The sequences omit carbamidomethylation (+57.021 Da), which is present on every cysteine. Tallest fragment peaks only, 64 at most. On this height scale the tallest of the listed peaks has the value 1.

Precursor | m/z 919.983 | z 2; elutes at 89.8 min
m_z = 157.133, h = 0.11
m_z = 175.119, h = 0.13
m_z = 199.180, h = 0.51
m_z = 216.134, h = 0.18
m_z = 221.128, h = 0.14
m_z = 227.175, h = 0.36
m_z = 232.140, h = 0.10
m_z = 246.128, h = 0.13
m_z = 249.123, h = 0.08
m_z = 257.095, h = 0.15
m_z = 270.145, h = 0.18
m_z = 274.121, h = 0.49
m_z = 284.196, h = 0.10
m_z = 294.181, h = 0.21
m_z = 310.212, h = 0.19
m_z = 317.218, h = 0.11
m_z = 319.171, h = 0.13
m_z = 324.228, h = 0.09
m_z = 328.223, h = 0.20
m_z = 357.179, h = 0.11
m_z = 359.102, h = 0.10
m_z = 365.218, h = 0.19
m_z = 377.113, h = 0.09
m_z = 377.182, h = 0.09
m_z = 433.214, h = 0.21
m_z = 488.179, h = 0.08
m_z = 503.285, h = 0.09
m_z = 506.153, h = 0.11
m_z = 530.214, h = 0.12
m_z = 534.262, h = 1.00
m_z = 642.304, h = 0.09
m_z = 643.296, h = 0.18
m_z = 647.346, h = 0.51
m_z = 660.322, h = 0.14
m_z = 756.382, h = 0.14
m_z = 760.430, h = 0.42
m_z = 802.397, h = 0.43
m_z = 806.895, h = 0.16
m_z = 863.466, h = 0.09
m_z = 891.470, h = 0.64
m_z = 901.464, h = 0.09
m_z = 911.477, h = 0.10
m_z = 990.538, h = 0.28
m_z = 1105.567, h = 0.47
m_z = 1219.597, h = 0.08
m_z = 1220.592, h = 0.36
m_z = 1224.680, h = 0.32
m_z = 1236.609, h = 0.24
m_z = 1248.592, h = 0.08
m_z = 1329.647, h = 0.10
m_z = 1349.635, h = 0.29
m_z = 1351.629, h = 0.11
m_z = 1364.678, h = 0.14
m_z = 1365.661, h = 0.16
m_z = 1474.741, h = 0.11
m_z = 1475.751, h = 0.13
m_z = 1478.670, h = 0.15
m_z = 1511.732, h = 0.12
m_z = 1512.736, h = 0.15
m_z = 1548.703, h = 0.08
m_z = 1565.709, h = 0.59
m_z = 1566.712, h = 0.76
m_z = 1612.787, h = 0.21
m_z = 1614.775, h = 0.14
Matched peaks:
199.180 a2
1105.567 y9
227.175 b2
1236.609 y10
1612.787 y13
294.181 y2
328.223 b3
365.218 y3
310.212 b3-H2O
806.895 y13²⁺
1512.736 y12 13C
756.382 y12²⁺
1364.678 y11
1475.751 b12 13C
1511.732 y12
1474.741 b12
911.477 p-NH3²⁺
377.182 int TFQ
863.466 y7
1219.597 y10-NH3
Leading candidate: IITFQMNQNRVEAFK
ID confidence: almost certain, 99%
Calculated monoisotopic mass: 1837.9509 Da
Intensity explained: 28%
Bonds covered: 8 of 14
Organism: Ruegeria pomeroyi
Neutral mass: 1837.951 Da
Order not fixed by the main ion series: N7-Q8, N9-E12, F14-K15
Likely co-fragmented peptide: ICSEEDDVMLITNSGR, 2+, precursor 919.91. Ions: y1 175.119, y2 232.140, b2 274.121, y3 319.171, y4 433.214, y5 534.262, y6 647.346, y7 760.430, y8 891.470, y9 990.538, y11 1220.592, y12 1349.635, y13 1478.670, y14 1565.709

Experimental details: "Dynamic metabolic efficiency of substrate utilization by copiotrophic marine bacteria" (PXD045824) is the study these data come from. Species in the dataset: Alteromonas macleodii and Ruegeria pomeroyi DSS-3. Two copiotrophic marine bacteria, Ruegeria pomeroyi DSS-3 and Alteromonas macleodii MIT1002, were grown in batch culture on glucose, acetate, or both at equal carbon equivalents. Growth, uptake, respiration and gene and protein expression were followed through the growth cycle to understand determinants of bacterial growth and carbon use efficiency. Proteomes of biological triplicates were measured by label-free LC-MS/MS. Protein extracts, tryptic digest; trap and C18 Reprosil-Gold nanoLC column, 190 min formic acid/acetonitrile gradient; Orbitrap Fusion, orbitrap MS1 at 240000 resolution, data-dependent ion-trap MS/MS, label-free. For digestion, trypsin was used. The instrument was Orbitrap Fusion.